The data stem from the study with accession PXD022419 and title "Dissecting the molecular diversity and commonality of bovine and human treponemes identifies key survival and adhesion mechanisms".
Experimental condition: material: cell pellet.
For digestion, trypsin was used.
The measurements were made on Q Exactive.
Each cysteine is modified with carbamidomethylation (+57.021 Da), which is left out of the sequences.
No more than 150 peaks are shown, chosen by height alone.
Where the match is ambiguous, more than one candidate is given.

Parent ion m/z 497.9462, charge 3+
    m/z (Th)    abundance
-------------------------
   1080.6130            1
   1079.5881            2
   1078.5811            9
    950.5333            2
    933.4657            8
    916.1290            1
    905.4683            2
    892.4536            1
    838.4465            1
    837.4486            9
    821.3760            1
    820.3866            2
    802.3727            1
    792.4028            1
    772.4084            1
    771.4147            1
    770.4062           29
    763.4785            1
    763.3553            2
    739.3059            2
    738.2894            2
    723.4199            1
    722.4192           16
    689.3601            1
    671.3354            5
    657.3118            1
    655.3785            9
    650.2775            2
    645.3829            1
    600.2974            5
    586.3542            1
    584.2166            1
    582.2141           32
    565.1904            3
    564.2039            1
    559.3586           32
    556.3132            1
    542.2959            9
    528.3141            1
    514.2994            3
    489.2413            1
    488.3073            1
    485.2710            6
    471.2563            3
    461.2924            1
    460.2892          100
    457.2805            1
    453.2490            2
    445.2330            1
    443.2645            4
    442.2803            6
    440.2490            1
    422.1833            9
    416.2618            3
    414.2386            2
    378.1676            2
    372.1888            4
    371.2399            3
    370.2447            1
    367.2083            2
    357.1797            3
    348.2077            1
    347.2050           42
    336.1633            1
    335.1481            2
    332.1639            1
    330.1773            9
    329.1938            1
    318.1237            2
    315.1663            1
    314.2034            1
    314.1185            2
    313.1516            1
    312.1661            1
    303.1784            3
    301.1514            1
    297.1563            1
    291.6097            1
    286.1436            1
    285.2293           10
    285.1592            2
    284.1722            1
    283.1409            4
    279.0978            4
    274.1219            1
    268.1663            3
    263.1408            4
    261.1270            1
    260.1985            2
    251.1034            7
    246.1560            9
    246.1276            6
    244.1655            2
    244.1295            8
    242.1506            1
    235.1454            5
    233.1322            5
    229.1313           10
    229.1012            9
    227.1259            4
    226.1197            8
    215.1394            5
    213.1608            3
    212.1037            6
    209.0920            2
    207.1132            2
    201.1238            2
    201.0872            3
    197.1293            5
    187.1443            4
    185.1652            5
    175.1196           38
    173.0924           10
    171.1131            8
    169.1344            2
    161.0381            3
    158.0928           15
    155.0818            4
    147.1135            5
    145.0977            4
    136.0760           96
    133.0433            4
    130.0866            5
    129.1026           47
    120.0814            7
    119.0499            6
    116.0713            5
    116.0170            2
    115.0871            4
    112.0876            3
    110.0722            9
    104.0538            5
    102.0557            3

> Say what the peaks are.
112.09 R-NH3 immonium; 136.08 Y immonium; 145.10 int TA-CO; 155.08 int TA-H2O; 158.09 y1-NH3; 171.11 b2; 173.09 int TA; 175.12 y1; 185.17 int VL-CO; 187.14 int LT-CO; 197.13 int LT-H2O; 213.16 int VL; 215.14 int LT; 227.13 b5-H2O++; 229.13 y2-NH3; 242.15 int GAI; 244.13 int DK; 246.16 y2; 251.10 int DY-CO; 263.14 b6-NH3++; 279.10 int DY; 286.14 b3; 301.15 int DKG; 315.17 int ADK; 329.19 y3-H2O; 330.18 y3-NH3; 347.21 y3; 348.21 y3 M+1; 357.18 int GAID; 370.24 int KGAI; 372.19 int ADKG; 378.17 int DYV; 414.24 b4; 442.28 y4-H2O; 443.26 y4-NH3; 453.25 b5-H2O; 460.29 y4; 461.29 y4 M+1; 471.26 b5; 514.30 a6; 542.30 b6; 559.36 y5; 655.38 b7; 722.42 y6; 723.42 y6 M+1; 770.41 b8; 771.41 b8 M+1; 837.45 y7; 838.45 y7 M+1; 933.47 b9; 950.53 y8; 1078.58 y10; 1079.59 y10 M+1

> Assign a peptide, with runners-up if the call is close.
VADKGAIDYVLTAR (prob. 99%)

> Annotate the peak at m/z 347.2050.
The peak at m/z 347.2050 is the ion y3, which here means the last 3 residues (TAR), charge 1+.

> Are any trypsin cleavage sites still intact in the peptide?
The number of missed sites is 1: after K4.

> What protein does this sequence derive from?
Citrate lyase acyl carrier protein (citD, A0A0B7GXZ5, Treponema phagedenis), residues 64 to 77.

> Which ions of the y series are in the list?
y1, y2, y3, y4, y5, y6, y7, y8 and y10.